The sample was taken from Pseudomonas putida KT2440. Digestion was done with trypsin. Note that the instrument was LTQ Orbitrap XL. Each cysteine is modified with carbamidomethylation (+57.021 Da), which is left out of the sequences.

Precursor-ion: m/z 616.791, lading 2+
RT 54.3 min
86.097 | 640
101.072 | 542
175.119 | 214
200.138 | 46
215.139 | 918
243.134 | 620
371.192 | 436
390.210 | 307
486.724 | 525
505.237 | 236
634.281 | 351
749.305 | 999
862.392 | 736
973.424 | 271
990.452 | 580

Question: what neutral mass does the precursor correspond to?
That works out to 1231.567 Da: (m/z − 1.00728) × 2.

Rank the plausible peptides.
LEQLDEDSQR (confidence 99%)

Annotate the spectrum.
749.305 y6 | 215.139 a2 | 862.392 y7 | 86.097 immonium L/I | 243.134 b2 | 990.452 y8 | 101.072 immonium Q | 486.724 y8-H2O^2 | 371.192 b3 | 634.281 y5 | 390.210 y3 | 973.424 y8-NH3 | 505.237 y4 | 175.119 y1

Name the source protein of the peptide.
Histidine--tRNA ligase (hisS, Q88PJ6), residues 190 to 199.